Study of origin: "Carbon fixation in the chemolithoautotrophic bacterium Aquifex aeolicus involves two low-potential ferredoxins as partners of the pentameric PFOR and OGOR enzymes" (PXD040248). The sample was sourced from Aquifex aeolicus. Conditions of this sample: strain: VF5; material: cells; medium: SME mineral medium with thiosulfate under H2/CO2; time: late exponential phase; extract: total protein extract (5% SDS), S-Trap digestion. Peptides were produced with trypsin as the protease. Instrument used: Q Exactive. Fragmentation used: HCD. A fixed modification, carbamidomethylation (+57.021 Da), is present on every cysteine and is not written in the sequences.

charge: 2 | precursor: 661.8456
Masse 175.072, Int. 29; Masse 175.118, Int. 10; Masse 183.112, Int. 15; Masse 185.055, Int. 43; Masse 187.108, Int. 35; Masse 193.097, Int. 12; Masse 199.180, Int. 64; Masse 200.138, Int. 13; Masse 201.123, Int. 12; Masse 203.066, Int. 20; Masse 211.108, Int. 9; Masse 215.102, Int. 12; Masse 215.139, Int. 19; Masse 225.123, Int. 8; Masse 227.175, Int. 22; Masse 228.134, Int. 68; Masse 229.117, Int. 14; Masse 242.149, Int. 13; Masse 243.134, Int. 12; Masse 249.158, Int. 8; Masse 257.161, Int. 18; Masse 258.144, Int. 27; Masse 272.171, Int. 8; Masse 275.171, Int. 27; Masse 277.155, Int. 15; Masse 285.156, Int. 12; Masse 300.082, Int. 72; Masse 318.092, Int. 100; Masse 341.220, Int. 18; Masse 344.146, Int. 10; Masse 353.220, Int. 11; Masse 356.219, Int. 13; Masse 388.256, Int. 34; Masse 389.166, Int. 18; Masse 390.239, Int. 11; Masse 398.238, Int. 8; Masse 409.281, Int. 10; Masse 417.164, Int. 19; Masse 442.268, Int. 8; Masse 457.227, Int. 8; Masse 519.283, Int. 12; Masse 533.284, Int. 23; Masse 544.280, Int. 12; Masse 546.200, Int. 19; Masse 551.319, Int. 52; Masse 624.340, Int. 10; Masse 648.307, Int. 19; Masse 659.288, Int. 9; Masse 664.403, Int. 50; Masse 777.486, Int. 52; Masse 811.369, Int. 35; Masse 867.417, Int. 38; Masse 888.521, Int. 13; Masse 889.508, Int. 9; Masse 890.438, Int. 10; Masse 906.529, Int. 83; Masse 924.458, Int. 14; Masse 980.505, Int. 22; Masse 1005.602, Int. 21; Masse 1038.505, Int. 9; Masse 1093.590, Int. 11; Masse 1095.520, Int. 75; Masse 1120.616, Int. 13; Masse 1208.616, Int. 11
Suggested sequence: DSDVEILYLQK (0.99)
Modified residues: none
Elemental formula: C59H95N13O21
Theoretical neutral mass: 1321.6765 Da
Precursor mass error: +0.1 ppm
Explained intensity: 68%
From protein: DNA-directed RNA polymerase subunit alpha (rpoA, O66483)
Protein positions: 92-102
Measured neutral mass: 1321.677 Da
Specificity: one end was not made by the enzyme
Stretches of unproven order: D1-S2, Q10-K11
Interpreted peaks: 275.171 -> y2, 388.256 -> y3, 551.319 -> y4, 664.403 -> y5, 777.486 -> y6, 906.529 -> y7, 1005.602 -> y8, 1120.616 -> y9, 203.066 -> b2, 318.092 -> b3, 417.164 -> b4, 546.200 -> b5, 659.288 -> b6, 257.161 -> y2-H2O, 258.144 -> y2-NH3, 888.521 -> y7-H2O, 889.508 -> y7-NH3, 185.055 -> b2-H2O, 300.082 -> b3-H2O, 175.072 -> a2, 389.166 -> a4, 187.108 -> internal-DV-CO, 199.180 -> internal-IL-CO, 201.123 -> internal-VE-CO, 211.108 -> internal-VE-H2O, 215.102 -> internal-DV, 215.139 -> internal-EI-CO, 225.123 -> internal-EI-H2O, 227.175 -> internal-IL, 229.117 -> internal-VE, 242.149 -> internal-LQ, 243.134 -> internal-EI, 249.158 -> internal-LY-CO, 277.155 -> internal-LY, 344.146 -> internal-DVE, 356.219 -> internal-EIL, 390.239 -> internal-ILY, 457.227 -> internal-DVEI, 519.283 -> internal-EILY